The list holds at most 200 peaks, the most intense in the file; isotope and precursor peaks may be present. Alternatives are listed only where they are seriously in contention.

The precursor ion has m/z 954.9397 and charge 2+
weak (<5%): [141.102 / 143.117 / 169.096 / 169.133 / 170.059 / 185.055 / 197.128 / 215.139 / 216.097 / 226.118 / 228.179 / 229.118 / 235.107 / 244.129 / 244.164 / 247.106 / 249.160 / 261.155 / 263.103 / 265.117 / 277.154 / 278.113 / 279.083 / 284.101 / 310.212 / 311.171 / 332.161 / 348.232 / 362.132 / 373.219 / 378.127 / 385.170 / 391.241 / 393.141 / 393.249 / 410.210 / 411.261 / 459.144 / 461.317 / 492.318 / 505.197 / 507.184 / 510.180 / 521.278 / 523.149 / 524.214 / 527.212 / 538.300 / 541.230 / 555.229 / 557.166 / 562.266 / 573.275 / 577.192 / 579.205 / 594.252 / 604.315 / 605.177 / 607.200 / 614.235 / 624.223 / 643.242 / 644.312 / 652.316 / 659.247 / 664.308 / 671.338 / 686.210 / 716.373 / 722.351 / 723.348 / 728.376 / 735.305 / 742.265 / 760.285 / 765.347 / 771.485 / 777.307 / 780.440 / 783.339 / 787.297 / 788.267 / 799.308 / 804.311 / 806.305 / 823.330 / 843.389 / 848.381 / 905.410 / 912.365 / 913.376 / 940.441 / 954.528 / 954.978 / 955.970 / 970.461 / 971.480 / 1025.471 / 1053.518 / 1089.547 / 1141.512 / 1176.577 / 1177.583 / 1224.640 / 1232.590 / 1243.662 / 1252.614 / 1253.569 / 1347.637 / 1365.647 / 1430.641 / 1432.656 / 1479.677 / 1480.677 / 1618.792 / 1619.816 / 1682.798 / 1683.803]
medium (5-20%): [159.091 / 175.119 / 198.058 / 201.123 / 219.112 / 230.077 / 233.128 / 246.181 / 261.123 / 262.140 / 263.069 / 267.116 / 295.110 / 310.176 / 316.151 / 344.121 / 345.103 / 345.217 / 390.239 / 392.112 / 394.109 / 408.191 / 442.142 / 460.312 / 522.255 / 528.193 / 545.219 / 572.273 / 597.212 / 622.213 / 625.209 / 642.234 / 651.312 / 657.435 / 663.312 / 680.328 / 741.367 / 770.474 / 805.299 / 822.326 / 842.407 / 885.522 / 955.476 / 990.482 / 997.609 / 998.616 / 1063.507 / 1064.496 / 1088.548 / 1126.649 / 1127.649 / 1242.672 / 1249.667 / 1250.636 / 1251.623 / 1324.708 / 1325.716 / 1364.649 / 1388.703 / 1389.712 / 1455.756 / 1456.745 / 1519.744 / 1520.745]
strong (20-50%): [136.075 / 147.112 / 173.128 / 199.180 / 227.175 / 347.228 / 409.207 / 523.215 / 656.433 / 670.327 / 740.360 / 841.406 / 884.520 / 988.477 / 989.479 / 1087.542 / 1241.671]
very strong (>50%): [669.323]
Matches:
#1 SLDNDNYVFTAPYFN(deam)K (0.99)
PTMs: deamidation on N15 | Calculated mass: 1907.8578 Da | Precursor neutral mass: 1907.865 Da | Residues the ladder does not order: S1-L2, N6-Y7
Explained peaks:
- 669.323: y(5)
- 988.477: y(8)
- 173.128: a(2)
- 670.327: y(5) 13C
- 136.075: immonium Y
- 409.207: y(3)
- 1087.542: y(9)
- 989.479: y(8) 13C
- 740.360: y(6)
- 841.406: y(7)
- 523.215: int(PYFN(deam))
- 147.112: y(1)
- 1088.548: y(9) 13C
- 201.123: b(2)
- 741.367: y(6) 13C
- 842.407: y(7) 13C
- 262.140: y(2)
- 408.191: int(PYF)
- 642.234: b(6)-17
- 545.219: b(5)
- 805.299: b(7)-17
- 345.103: int(DND)
- 572.273: y(4)
- 316.151: b(3)
- 1364.649: y(11)
- 344.121: int(NDN)
- 822.326: b(7)
- 990.482: y(8) 13C2
- 528.193: b(5)-17
- 459.144: int(DNDN)
- 1089.547: y(9) 13C2
- 524.214: int(PYFN(deam)) 13C
- 1365.647: y(11) 13C
- 804.311: b(7)-18
- 410.210: int(YVF)
- 823.330: b(7) 13C
- 527.212: b(5)-18
- 573.275: y(4) 13C
- 507.184: int(NDNY)
- 806.305: b(7)-17 13C
- 332.161: int(APY)
- 1479.677: y(12)
- 1480.677: y(12) 13C
- 970.461: y(8)-18
- 643.242: b(6)-17 13C
- 244.129: y(2)-18
- 1232.590: y(10)-18
- 393.141: int(DNY)

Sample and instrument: Sample origin: Mus musculus. Conditions of this sample: genotype: wild type. The digestion used trypsin. Acquired on Q Exactive Plus with HCD.